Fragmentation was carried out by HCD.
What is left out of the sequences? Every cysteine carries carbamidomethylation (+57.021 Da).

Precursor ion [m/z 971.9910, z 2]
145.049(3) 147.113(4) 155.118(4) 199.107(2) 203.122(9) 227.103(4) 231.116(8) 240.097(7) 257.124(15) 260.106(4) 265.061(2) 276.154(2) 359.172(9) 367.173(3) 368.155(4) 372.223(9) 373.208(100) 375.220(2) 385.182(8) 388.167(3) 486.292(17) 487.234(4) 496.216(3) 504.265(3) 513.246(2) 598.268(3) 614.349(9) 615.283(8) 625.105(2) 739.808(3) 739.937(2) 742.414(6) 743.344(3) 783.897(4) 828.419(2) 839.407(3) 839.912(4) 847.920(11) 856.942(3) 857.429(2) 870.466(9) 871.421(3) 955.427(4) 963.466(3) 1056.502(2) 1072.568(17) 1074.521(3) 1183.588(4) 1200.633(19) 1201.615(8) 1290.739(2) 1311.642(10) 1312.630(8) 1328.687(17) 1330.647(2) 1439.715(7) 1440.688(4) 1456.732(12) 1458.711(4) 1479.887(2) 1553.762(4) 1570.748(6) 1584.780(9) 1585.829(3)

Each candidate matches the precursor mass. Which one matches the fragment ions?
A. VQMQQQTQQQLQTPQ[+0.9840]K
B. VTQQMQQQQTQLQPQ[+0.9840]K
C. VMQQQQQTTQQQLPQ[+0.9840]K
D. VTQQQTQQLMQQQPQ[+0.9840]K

Choice C (VMQQQQQTTQQQLPQ[+0.9840]K). How many b and y ions does each candidate match? 12 for A, 6 for B, 20 for C and 4 for D.

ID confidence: confident, 99%
Matched peaks: 147.113 [y1 +K], 276.154 [y2 +Q[+0.9840]], 373.208 [y3 +P], 486.292 [y4 +L], 614.349 [y5 +Q], 742.414 [y6 +Q], 870.466 [y7 +Q], 1072.568 [y9 +TT], 1200.633 [y10 +Q], 1328.687 [y11 +Q], 1456.732 [y12 +Q], 1584.780 [y13 +Q], 856.942 [y14(2+) +Q], 231.116 [b2 +VM], 359.172 [b3 +Q], 487.234 [b4 +Q], 615.283 [b5 +Q], 743.344 [b6 +Q], 871.421 [b7 +Q], 1570.748 [b13], 1183.588 [y10-NH3], 1311.642 [y11-NH3], 1439.715 [y12-NH3], 783.897 [y13-H2O(2+)], 847.920 [y14-H2O(2+)], 598.268 [b5-NH3], 955.427 [b8-NH3], 1553.762 [b13-NH3], 203.122 [a2], 963.466 [parent-NH3(2+)], 199.107 [internal PQ[+0.9840]-CO], 227.103 [internal PQ[+0.9840]], 257.124 [internal QQ], 260.106 [internal MQ], 385.182 [internal QQQ], 388.167 [internal MQQ]